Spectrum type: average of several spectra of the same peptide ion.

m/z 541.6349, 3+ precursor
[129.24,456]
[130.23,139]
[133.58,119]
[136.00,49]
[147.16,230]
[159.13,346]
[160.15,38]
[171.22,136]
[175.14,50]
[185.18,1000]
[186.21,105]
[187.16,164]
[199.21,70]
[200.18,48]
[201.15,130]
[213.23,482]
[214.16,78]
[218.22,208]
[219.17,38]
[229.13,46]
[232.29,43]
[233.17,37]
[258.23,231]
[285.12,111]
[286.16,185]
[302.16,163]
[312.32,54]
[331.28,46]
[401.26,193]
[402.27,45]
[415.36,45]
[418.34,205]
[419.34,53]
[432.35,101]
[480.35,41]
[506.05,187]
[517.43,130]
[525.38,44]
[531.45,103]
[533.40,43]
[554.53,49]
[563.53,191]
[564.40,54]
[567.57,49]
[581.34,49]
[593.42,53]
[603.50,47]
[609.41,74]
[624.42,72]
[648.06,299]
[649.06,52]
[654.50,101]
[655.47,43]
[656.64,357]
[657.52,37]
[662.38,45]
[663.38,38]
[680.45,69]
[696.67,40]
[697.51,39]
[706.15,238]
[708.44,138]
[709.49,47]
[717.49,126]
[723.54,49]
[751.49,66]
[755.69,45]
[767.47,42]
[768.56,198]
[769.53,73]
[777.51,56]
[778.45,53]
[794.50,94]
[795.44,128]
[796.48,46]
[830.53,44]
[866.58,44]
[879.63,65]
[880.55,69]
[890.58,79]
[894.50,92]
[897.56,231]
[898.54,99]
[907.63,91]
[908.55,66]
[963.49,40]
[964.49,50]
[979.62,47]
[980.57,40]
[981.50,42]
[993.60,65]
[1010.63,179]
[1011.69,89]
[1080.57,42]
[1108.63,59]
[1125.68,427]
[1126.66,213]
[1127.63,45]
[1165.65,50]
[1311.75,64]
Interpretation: IVVWDLENHVSIAK (near certain, 99%)
Share of listed intensity explained: 59% | Stretches of unproven order: none
Assignments: 129.24: y1-H2O, 147.16: y1, 159.13: W immonium, 185.18: a2, 201.15: y2-NH3, 213.23: b2, 218.22: y2, 312.32: b3, 331.28: y3, 401.26: y4-NH3, 402.27: y4-NH3 M+1, 418.34: y4, 480.35: b4-H2O, 506.05: y9^2, 517.43: y5, 563.53: y10^2, 603.50: b10^2, 654.50: y6, 655.47: y6 M+1, 656.64: y11^2, 706.15: y12^2, 708.44: b6-H2O, 709.49: b6-H2O M+1, 751.49: y7-NH3, 755.69: y13^2, 768.56: y7, 769.53: y7 M+1, 880.55: y8-NH3, 897.56: y8, 898.54: y8 M+1, 993.60: y9-NH3, 1010.63: y9, 1011.69: y9 M+1, 1108.63: y10-NH3, 1125.68: y10, 1126.66: y10 M+1, 1311.75: y11

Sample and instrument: The sample was taken from Zea mays. MS2 fragmentation method: HCD. Fragment masses are of low resolution, good to about 0.5 m/z.